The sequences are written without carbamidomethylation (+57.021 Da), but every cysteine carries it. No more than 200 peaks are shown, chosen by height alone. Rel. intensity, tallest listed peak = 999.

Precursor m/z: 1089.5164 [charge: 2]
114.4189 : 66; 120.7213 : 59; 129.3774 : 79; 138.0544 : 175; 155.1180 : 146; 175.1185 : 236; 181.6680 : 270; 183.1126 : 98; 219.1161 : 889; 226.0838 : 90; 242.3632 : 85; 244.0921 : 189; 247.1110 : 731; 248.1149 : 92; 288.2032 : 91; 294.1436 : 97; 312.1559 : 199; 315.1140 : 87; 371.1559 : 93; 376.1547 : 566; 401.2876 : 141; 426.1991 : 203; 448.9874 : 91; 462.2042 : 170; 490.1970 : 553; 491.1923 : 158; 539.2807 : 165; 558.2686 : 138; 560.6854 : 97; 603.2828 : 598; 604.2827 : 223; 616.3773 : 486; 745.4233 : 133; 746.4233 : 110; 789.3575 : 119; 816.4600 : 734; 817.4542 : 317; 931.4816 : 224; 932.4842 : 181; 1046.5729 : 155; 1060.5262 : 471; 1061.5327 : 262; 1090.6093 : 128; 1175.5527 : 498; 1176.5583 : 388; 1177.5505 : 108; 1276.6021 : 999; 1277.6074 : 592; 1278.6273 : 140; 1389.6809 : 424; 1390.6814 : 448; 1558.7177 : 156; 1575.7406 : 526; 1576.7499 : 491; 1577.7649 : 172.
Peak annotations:
ion	m/z
y1 +R	175.1185
y2 +L	288.2032
y3 +L	401.2876
y6 +GSA	616.3773
y7 +E	745.4233
y8 +A	816.4600
y9 +D	931.4816
y10 +E	1060.5262
y11 +D	1175.5527
y12 +T	1276.6021
y13 +L	1389.6809
y15 +GE	1575.7406
b2 +M(ox)V	247.1110
b3 +E	376.1547
b4 +N	490.1970
b5 +I	603.2828
y15-NH3	1558.7177
b2-CH4SO	183.1126
b3-CH4SO	312.1559
b4-CH4SO	426.1991
b5-CH4SO	539.2807
a2	219.1161
a4	462.2042
internal EN-H2O	226.0838
internal EN	244.0921
b2 13C	248.1149
b5 13C	604.2827
y7 13C	746.4233
y9 13C	932.4842
y10 13C	1061.5327
y11 13C	1176.5583
y12 13C	1277.6074
y13 13C	1390.6814
y15 13C	1576.7499
y15 13C2	1577.7649
Peptide: M(ox)VENIGELTDEDAEGSALLR
Posterior probability: 99%
PTMs: oxidation on M1
Formula: C89H148N24O37S
Monoisotopic mass: 2177.0158 Da
From protein: ESX-1 secretion-associated protein EspH (espH, O69732)
Residues: 125-144
Species: Mycobacterium tuberculosis
Cleavage: one end was not made by the enzyme
Order not fixed by the main ion series: M1-V2, G6-E7, G15-A17

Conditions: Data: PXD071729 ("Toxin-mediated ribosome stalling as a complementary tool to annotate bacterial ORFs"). Sample species: Mycobacterium tuberculosis H37Rv. Proteolysis was carried out with trypsin. The instrument was Orbitrap Eclipse.